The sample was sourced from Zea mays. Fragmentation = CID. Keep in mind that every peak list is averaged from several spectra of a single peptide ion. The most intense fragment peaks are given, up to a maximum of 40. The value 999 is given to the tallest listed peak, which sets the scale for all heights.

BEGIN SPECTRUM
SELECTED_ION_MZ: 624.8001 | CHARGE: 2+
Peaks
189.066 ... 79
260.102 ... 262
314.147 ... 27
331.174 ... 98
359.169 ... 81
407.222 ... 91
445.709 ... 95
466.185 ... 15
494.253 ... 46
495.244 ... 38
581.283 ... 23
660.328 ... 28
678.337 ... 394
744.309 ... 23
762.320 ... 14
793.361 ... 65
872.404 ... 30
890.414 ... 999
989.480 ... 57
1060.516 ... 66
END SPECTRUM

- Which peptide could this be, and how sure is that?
    GMAVPDPSSPYK (99%)

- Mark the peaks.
  407.222 y3; 494.253 y4; 581.283 y5; 678.337 y6; 793.361 y7; 890.414 y8; 445.709 y8++; 989.480 y9; 495.244 y9++; 1060.516 y10; 189.066 b2; 260.102 b3; 359.169 b4; 660.328 y6-H2O; 872.404 y8-H2O; 331.174 a4

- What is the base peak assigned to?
  The annotation at m/z 890.414 is y8, which stands for the last 8 residues (PDPSSPYK), charge 1+.

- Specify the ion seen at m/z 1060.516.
  m/z 1060.516 corresponds to y10, i.e. the last 10 residues (AVPDPSSPYK), charge 1+.

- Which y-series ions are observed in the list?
  y3, y4, y5, y6, y7, y8, y9 and y10.

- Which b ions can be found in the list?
  b2, b3 and b4.